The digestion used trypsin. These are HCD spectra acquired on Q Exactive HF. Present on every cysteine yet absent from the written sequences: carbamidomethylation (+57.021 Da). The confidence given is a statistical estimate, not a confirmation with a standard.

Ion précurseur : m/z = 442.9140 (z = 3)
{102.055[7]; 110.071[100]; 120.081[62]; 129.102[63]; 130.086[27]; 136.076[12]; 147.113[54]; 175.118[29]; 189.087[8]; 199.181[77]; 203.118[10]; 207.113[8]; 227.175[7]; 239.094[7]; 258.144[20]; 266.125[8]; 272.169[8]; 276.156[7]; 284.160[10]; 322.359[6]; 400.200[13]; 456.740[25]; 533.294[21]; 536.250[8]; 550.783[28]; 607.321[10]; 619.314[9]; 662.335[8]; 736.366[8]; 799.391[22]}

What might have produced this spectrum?
LLSTLHETGVEK
Certainty: 0.99

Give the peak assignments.
147.113 is y1, 276.156 is y2, 533.294 is y5, 662.335 is y6, 799.391 is y7, 400.200 is y7^2, 456.740 is y8^2, 550.783 is y10^2, 607.321 is y11^2, 227.175 is b2, 129.102 is y1-18, 130.086 is y1-17, 258.144 is y2-18, 199.181 is a2, 189.087 is int. ST, 102.055 is Imm-E, 110.071 is Imm-H

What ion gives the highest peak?
What appears at m/z 110.071 is Imm-H, namely the immonium ion of histidine.

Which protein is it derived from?
Hypoxanthine phosphoribosyltransferase (hprt-1, Q9NF11), residues 141 to 152.

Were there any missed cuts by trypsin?
No, none.

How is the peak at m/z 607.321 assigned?
m/z 607.321 is identified as y11^2, representing the last 11 residues (LSTLHETGVEK), charge 2+.